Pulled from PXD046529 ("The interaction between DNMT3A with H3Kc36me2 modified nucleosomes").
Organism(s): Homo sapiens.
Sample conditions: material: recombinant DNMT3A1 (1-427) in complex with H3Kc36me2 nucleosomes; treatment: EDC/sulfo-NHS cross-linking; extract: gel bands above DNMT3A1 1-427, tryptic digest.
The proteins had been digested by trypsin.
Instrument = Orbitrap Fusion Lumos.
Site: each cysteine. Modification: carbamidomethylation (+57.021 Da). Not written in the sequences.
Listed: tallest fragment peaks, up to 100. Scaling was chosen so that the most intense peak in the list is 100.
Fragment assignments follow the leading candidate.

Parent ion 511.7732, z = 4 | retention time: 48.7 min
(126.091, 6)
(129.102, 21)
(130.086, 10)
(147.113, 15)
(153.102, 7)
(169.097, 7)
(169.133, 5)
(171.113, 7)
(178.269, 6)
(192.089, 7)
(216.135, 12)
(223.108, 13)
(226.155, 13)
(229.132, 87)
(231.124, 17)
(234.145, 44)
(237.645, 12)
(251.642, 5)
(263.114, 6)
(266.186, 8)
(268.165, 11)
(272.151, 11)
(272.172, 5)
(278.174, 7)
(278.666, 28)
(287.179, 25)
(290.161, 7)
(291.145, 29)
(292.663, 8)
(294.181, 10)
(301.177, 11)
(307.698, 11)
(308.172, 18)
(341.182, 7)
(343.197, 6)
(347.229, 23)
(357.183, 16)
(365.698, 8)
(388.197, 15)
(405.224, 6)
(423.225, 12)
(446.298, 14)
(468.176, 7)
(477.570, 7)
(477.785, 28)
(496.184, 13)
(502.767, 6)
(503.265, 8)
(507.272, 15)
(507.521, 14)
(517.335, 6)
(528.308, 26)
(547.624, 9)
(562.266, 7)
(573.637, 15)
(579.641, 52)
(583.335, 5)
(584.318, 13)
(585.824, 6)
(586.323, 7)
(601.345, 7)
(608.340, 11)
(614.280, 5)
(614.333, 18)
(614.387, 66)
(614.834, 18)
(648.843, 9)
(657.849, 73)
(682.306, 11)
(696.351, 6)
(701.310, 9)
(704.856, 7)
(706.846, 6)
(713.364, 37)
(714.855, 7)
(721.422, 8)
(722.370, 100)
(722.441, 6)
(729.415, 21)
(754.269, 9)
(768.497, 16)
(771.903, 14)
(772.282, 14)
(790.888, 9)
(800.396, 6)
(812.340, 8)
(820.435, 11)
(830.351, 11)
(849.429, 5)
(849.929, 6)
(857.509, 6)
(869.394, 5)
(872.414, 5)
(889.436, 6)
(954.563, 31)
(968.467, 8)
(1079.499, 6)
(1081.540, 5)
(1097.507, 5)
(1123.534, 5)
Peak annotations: y1 +K 147.113; y2 +S 234.145; y3 +I 347.229; y4 +V 446.298; y5 +A 517.335; y6 +P 614.387; y6^2+ 307.698; y7 +D 729.415; y8 +K 857.509; y9 +P 954.563; y9^2+ 477.785; y10^2+ +T 528.308; y11^2+ +D 585.824; y12^2+ +G 614.333; y13^2+ +S 657.849; y14^2+ +E 722.370; y15^2+ +V 771.903; y16^2+ +P 820.435; y17^3+ +P 579.641; b1 +[+42.0106]-K 171.113; b2 +H 308.172; b3 +P 405.224; b4^2+ +P 251.642; b5 +V 601.345; b5^2+ 301.177; b6^2+ +E 365.698; b13^3+ 477.570; b16^2+ +PAV 849.429; y1-H2O 129.102; y1-NH3 130.086; y2-H2O 216.135; y13-H2O^2+ 648.843; b2-H2O 290.161; b2-NH3 291.145; b3-NH3 388.197; b5-H2O 583.335; b5-NH3 584.318; b5-NH3^2+ 292.663; b6-NH3 713.364; b6-NH3^2+ 357.183; b7-NH3 800.396; b13-H2O^2+ 706.846; b15-H2O^2+ 790.888; precursor-H2O^4+ 507.272; precursor-NH3^4+ 507.521; PA internal 169.097; PK internal 226.155; PAV internal 268.165; PPV internal 294.181; PKD internal 341.182; PPVE internal 423.225; PKDPAV internal 608.340; y11^2+ M+1 586.323; y12^2+ M+1 614.834; b16^2+ M+1 849.929
Possible peptides:
1. [+42.0106]-KHPPVESGDTPKDPAVISK (prob. 0.80)
2. K[+42.0106]HPPVESGDTPKDPAVISK (prob. 0.10)
Species: Homo sapiens
Neutral mass: 2043.064 Da